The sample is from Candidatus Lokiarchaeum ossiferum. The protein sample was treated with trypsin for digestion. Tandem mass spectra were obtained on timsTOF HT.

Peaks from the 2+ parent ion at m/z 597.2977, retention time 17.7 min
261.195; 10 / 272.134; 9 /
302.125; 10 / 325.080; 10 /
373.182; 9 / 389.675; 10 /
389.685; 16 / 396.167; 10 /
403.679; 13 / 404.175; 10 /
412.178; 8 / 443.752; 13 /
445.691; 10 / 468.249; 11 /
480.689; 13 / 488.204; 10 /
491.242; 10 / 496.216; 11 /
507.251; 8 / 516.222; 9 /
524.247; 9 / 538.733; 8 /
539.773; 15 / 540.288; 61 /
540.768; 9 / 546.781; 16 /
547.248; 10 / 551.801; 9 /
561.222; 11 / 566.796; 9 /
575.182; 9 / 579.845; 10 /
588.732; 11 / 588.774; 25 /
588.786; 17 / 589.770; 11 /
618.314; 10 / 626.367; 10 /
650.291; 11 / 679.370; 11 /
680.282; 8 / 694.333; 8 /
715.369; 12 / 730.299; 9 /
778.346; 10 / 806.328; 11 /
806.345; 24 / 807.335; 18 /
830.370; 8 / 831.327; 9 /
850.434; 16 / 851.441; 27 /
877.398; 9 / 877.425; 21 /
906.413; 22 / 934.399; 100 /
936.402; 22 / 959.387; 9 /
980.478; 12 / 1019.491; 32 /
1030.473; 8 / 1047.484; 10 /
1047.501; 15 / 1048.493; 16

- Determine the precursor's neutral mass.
  1192.581 Da, where the mass equals 2 times (m/z − 1.00728).

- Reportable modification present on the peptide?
  No.

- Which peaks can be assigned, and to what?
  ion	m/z
y5	679.370
b2 +DR	272.134
b6	806.345
b6(2+)	403.679
b7 +Q	934.399
b8 +L	1047.484
b8(2+)	524.247
b8-NH3	1030.473
a3	373.182
a6	778.346
a8	1019.491
parent-NH3(2+)	588.786

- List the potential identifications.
  1. DRENYQQLK, very likely

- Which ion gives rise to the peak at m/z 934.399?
  Identity of m/z 934.399: b7 - the first 7 residues (DRENYQQ), charge 1+.

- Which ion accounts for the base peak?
  For m/z 934.399, the assignment is b7: the first 7 residues (DRENYQQ), charge 1+.

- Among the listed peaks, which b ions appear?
  b2, b6, b7 and b8.